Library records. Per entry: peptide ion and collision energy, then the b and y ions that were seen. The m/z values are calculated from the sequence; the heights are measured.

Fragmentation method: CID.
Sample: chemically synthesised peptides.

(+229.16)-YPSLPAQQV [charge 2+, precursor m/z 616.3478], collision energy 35
  246.145	5 [y2]
  374.203	2 [y3]
  393.234	9 [b1]
  542.293	75 [y5]
  577.318	4 [b3]
  655.377	3 [y6]
  690.402	100 [b4]
  839.462	8 [y8]
  858.492	8 [b6]
  986.551	18 [b7]

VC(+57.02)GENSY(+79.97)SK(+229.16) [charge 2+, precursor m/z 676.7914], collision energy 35
  260.106	17 [b2]
  317.128	6 [b3]
  376.276	29 [y1]
  397.188	3 [y4 2+]
  446.170	36 [b4]
  454.210	4 [y5 2+]
  463.308	59 [y2]
  547.242	24 [y7 2+]
  560.213	27 [b5]
  627.257	100 [y8 2+]
  647.245	61 [b6]
  706.337	48 [y3]
  793.369	59 [y4]
  890.275	20 [b7]
  907.412	63 [y5]
  977.307	6 [b8]
  1036.455	4 [y6]
  1093.476	62 [y7]

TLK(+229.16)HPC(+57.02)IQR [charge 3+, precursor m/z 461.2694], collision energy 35
  175.119	12 [y1]
  215.139	3 [b2]
  286.702	4 [b3 2+]
  288.650	2 [y4 2+]
  303.178	4 [y2]
  337.176	80 [y5 2+]
  355.232	22 [b4 2+]
  403.758	6 [b5 2+]
  405.706	13 [y6 2+]
  416.262	29 [y3]
  483.773	5 [b6 2+]
  540.315	8 [b7 2+]
  572.397	35 [b3]
  576.292	28 [y4]
  584.335	14 [y7 2+]
  604.345	22 [b8 2+]
  640.877	1 [y8 2+]
  673.345	100 [y5]
  709.456	41 [b4]
  810.404	3 [y6]

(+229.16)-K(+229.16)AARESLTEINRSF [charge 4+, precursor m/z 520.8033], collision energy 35
  166.086	4 [y1]
  253.118	4 [y2]
  294.218	4 [b1 2+]
  295.873	11 [b4 3+]
  329.736	14 [b2 2+]
  338.887	14 [b5 3+]
  365.255	7 [b3 2+]
  367.898	18 [b6 3+]
  405.592	7 [b7 3+]
  409.219	7 [y3]
  433.722	21 [y7 2+]
  439.275	25 [b8 3+]
  443.305	7 [b4 2+]
  451.237	18 [y11 3+]
  474.916	18 [y12 3+]
  482.289	100 [b9 3+]
  507.827	14 [b5 2+]
  533.780	21 [y9 2+]
  551.343	7 [b6 2+]
  557.998	36 [b11 3+]
  587.428	4 [b1]
  598.301	7 [y10 2+]
  607.885	11 [b7 2+]
  610.032	4 [b12 3+]
  636.346	82 [y5]
  639.042	4 [b13 3+]
  658.465	7 [b2]
  711.870	4 [y12 2+]
  722.930	54 [b9 2+]
  747.389	18 [y13 2+]
  765.389	25 [y6]
  779.472	11 [b10 2+]
  866.437	18 [y7]
  979.521	4 [y8]